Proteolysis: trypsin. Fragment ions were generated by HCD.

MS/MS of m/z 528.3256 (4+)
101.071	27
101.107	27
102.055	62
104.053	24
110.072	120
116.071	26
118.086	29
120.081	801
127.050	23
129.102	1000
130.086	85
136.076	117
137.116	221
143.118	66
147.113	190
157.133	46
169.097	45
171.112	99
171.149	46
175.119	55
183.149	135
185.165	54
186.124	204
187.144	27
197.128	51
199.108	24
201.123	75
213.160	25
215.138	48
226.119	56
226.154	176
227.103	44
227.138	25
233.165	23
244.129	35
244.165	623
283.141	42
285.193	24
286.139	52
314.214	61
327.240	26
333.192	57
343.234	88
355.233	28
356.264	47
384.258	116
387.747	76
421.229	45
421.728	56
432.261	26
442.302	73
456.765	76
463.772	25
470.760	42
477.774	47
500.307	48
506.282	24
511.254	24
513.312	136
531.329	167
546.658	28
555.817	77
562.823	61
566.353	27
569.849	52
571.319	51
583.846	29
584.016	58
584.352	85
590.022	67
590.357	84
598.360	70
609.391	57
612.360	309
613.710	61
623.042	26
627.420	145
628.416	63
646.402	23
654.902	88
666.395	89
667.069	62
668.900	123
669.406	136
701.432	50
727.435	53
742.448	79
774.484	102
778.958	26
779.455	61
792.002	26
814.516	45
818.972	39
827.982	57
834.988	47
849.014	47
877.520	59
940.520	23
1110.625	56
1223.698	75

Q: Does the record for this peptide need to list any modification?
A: No modification to report.

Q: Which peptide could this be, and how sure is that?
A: IGDKDVGRIVIGLFGKVVPK
Confidence: 0.99
Lower-ranked matches: nothing close

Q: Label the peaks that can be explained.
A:
m/z 147.11: y1
m/z 244.17: y2
m/z 343.23: y3
m/z 442.30: y4
m/z 627.42: y6
m/z 314.21: y6++
m/z 774.48: y7
m/z 387.75: y7++
m/z 849.01: y16++
m/z 566.35: y16+++
m/z 666.40: y19+++
m/z 171.11: b2
m/z 286.14: b3
m/z 421.23: b8++
m/z 477.77: b9++
m/z 583.85: b11++
m/z 1223.70: b12
m/z 612.36: b12++
m/z 668.90: b13++
m/z 834.99: b16++
m/z 590.02: b17+++
m/z 623.04: b18+++
m/z 129.10: y1-H2O
m/z 130.09: y1-NH3
m/z 226.15: y2-H2O
m/z 227.14: y2-NH3
m/z 199.11: b4-NH3++
m/z 511.25: b5-H2O
m/z 143.12: a2
m/z 185.17: internal-IV-CO
m/z 186.12: internal-GK
m/z 197.13: internal-VP
m/z 213.16: internal-IV
m/z 244.13: internal-DK
m/z 285.19: internal-GKV
m/z 327.24: internal-KVV
m/z 333.19: internal-FGK
m/z 384.26: internal-GKVV
m/z 432.26: internal-FGKV
m/z 101.11: imm(K)
m/z 120.08: imm(F)
m/z 590.36: b17+++ M+1
m/z 669.41: b13++ M+1

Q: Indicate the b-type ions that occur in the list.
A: b2, b3, b8, b9, b11, b12, b13, b16, b17 and b18.

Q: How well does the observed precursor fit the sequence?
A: The error is +2.8 ppm, given a calculated m/z of 528.3241.

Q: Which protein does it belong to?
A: Peptidyl-prolyl cis-trans isomerase C (PPIC, P45877), residues 46 to 65.